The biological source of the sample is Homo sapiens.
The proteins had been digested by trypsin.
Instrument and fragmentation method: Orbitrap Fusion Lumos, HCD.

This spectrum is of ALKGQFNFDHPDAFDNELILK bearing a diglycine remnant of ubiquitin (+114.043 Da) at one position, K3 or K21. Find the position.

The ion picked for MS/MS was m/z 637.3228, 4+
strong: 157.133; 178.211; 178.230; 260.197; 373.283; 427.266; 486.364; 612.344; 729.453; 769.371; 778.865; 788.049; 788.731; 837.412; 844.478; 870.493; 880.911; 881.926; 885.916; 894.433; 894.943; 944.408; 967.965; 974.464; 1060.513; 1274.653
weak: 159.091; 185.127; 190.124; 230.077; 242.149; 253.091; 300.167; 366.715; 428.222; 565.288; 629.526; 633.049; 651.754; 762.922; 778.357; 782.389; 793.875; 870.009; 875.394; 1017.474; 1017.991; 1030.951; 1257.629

The assignment to K3 agrees with y2 at 260.197, y7 at 844.478 and y11 at 1274.653, while the assignment to K21 does not. It is on K3, making the peptide ALK(gg)GQFNFDHPDAFDNELILK.

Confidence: very strong, 99%
Annotation: {"a2": 157.133, "b2": 185.127, "int DN": 230.077, "int DH": 253.091, "y2": 260.197, "int K(gg)G": 300.167, "y3": 373.283, "b3": 427.266, "b7-18^2+": 428.222, "y4": 486.364, "b5": 612.344, "y6": 729.453, "b13-18^2+": 769.371, "b13^2+": 778.357, "y19^3+": 788.049, "y14^2+": 837.412, "y7": 844.478, "y15-17^2+": 885.916, "y15^2+": 894.433, "y16^2+": 967.965, "b17^2+": 1030.951, "y18^2+": 1060.513, "y11-17": 1257.629, "y11": 1274.653}